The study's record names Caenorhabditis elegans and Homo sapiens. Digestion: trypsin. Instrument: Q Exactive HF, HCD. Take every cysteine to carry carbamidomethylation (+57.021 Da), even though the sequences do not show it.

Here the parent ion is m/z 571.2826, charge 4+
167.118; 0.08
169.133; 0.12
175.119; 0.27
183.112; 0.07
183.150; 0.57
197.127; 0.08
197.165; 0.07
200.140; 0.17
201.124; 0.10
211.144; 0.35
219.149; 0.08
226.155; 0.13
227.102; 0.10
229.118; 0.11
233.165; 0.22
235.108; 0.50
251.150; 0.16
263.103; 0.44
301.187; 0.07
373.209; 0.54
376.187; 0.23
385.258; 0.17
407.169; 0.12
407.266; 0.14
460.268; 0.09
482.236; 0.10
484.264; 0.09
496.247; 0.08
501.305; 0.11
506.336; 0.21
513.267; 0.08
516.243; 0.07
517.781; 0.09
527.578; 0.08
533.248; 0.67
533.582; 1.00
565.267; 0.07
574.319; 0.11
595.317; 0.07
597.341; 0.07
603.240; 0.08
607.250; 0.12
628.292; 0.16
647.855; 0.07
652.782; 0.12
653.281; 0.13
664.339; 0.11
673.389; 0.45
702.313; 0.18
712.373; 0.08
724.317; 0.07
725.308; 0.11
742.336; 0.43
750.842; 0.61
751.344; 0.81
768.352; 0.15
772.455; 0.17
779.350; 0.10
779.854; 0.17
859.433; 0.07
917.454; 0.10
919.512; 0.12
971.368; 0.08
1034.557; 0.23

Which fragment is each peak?
y3 = 373.209 | y4 = 501.305 | y6 = 673.389 | y7 = 772.455 | y8 = 919.512 | y8++ = 460.268 | y9 = 1034.557 | y9++ = 517.781 | y10++ = 574.319 | y11++ = 647.855 | b2 = 226.155 | b5 = 513.267 | b6 = 628.292 | b7 = 742.336 | b5-NH3 = 496.247 | b7-H2O = 724.317 | b7-NH3 = 725.308 | b9-NH3 = 971.368 | int(TAK) = 301.187 | int(DFL) = 376.187

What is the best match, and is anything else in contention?
KPTADDNMDFLDFVTAKPEK
Confidence: 99%
Other candidates: n/a

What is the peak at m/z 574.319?
The peak at m/z 574.319 is y10++: the last 10 residues (LDFVTAKPEK), charge 2+.

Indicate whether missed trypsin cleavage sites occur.
None present.